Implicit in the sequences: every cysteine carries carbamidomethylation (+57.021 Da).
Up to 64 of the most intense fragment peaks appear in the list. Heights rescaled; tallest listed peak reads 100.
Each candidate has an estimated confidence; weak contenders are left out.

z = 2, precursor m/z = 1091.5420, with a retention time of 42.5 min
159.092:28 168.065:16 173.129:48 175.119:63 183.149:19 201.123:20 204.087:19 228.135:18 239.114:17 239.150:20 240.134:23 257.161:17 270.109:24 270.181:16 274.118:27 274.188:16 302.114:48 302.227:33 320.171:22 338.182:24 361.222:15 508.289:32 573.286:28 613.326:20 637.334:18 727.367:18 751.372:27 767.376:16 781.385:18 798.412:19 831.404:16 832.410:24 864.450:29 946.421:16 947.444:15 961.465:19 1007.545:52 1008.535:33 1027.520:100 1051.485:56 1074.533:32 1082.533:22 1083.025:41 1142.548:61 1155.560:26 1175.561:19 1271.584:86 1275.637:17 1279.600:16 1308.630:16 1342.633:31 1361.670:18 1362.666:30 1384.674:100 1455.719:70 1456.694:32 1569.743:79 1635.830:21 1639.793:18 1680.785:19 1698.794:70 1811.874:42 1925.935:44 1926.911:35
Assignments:
ion	m/z
y1	175.12
internal-NL	228.14
b2-H2O	239.15
b2-NH3	240.13
b2	257.16
y2	274.19
y3	361.22
y4	508.29
b5	613.33
y5	637.33
b6	727.37
y6	751.37
b7-NH3	781.39
b7	798.41
y7	864.45
b16-NH3++	946.42
y8	1027.52
precursor-H2O++	1082.53
precursor-NH3++	1083.03
y9	1142.55
b10	1155.56
y10	1271.58
y11	1384.67
y12	1455.72
y13	1569.74
y14-H2O	1680.79
y14	1698.79
y15	1811.87
y16	1925.94
Interpretation: KQNLENALEDYLNEFSVR (prob. 0.99)
Elemental formula: C95H148N26O33
Error: -0.4 ppm
Intensity explained: 56%
Backbone bonds with an ion: 16 of 17
Observed mass: 2181.069 Da

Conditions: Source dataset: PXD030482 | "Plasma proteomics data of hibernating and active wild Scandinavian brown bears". The sample material stems from Ursus arctos arctos. Recorded for this sample: material: blood plasma (EDTA); extract: 50K MWCO filter permeate. The protease used was trypsin. Acquisition details: instrument Q Exactive HF, fragmentation HCD.